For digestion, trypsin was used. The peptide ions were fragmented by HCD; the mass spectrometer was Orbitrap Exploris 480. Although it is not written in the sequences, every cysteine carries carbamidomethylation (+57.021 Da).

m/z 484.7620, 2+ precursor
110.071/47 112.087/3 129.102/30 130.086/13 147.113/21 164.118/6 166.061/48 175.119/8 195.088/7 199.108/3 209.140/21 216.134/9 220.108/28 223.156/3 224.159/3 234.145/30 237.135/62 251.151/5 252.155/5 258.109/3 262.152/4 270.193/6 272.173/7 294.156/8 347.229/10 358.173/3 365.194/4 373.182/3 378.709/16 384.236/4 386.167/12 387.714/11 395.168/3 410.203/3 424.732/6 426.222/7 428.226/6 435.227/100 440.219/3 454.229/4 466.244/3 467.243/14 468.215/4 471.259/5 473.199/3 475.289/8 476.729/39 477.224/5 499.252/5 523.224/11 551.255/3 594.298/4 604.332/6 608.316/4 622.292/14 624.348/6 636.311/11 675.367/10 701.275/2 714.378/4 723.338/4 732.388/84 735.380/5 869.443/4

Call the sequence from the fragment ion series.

Precursor (2+) at m/z 484.7620: neutral mass 967.509 Da.

Stepping through the y ions from the C-terminus, beginning from water plus a proton (19.018):
y1 147.113: +128.095 = K
y2 234.145: +87.032 = S
y3 347.229: +113.084 = L/I
y? 475.289: +128.060 = a gap, perhaps Q, or A + G
y? 604.332: +129.043 = E
y? 675.367: +71.035 = A
y? 732.388: +57.021 = G
y? 869.443: +137.055 = H
Gap from the last y ion to MH+: 99.07 = V

b ions, from the N-terminus, starting at a proton (1.007):
b2 237.135: +236.128 = a gap, perhaps H + V
b3 294.156: +57.021 = G
b4 365.194: +71.038 = A
b? 551.255: +186.061 = a gap, perhaps W, or A + D, or E + G
b? 622.292: +71.037 = A
b? 735.380: +113.088 = L/I
Difference between MH+ less water and the last b ion: 215.13 = a gap, perhaps K + S

The complement of y 475.289 lies 57.02 from b 551.255: G

With a calculated mass of 967.509 Da, VHGAEGALSK is the matched peptide. The mass differences alone cannot distinguish L from I.

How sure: very high
Ions assigned:
m/z 147.113: y1
m/z 234.145: y2
m/z 347.229: y3
m/z 475.289: y5
m/z 604.332: y6
m/z 675.367: y7
m/z 732.388: y8
m/z 869.443: y9
m/z 435.227: y9++
m/z 237.135: b2
m/z 294.156: b3
m/z 365.194: b4
m/z 551.255: b6
m/z 622.292: b7
m/z 735.380: b8
m/z 129.102: y1-H2O
m/z 130.086: y1-NH3
m/z 216.134: y2-H2O
m/z 714.378: y8-H2O
m/z 426.222: y9-H2O++
m/z 209.140: a2
m/z 594.298: a7
m/z 195.088: internal HG
m/z 258.109: internal GAE
m/z 395.168: internal HGAE
m/z 110.071: imm. H